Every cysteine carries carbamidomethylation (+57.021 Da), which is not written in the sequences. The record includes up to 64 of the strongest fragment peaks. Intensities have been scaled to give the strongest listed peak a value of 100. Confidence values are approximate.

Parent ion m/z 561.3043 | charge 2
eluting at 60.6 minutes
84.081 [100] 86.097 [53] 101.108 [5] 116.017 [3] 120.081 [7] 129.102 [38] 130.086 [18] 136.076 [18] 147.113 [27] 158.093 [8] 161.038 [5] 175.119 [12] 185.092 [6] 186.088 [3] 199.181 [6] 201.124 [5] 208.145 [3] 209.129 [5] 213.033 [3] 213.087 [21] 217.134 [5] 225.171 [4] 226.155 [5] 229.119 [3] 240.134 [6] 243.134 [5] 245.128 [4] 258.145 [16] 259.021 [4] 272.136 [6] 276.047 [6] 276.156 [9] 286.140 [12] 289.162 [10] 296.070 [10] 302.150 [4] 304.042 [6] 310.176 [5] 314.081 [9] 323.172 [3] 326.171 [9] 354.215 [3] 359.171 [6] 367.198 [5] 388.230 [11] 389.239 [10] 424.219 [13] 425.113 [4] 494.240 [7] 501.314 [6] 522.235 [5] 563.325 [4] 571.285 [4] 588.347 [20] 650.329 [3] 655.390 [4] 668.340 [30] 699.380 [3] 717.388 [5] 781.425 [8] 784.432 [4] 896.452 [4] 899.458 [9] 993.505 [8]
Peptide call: KPDLPFGGYK (confidence 99%)
Mods: none
Elemental formula: C54H80N12O14
Precursor mass error: +2.1 ppm
Explained intensity: 58%
Bond coverage: 9 of 9
Protein match: Putative aldehyde dehydrogenase (SAV2122, Q99SD6)
Position in protein: 439-448
Annotated peaks: imm. K-NH3 (84.081); imm. L/I (86.097); a1 (101.108); imm. F (120.081); y1-H2O (129.102); y1-NH3 (130.086); imm. Y (136.076); y1 (147.113); b2-H2O (208.145); b2-NH3 (209.129); b2 (226.155); internal-PFG (302.150); y2 (310.176); b3-H2O (323.172); internal-PDL (326.171); internal-PFGG (359.171); y3 (367.198); y4 (424.219); internal-PFGGY (522.235); y5 (571.285); y6 (668.340); y7 (781.425); y8 (896.452); y9 (993.505)

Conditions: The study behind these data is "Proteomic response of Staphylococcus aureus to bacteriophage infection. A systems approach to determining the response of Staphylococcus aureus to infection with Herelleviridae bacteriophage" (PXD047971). The sample derives from Staphylococcus aureus. Cells were lysed with lysostaphin and deoxycholate, reduced with TCEP, alkylated with chloroacetamide, precipitated with chloroform-methanol, digested with trypsin and desalted on C18. Analysis was by nanoLC reversed-phase C18 on a Q Exactive HF-X with nano-ESI. The sample: strain: SA191REV (sequence type 239); material: cells; medium: LB. The sample was digested using trypsin.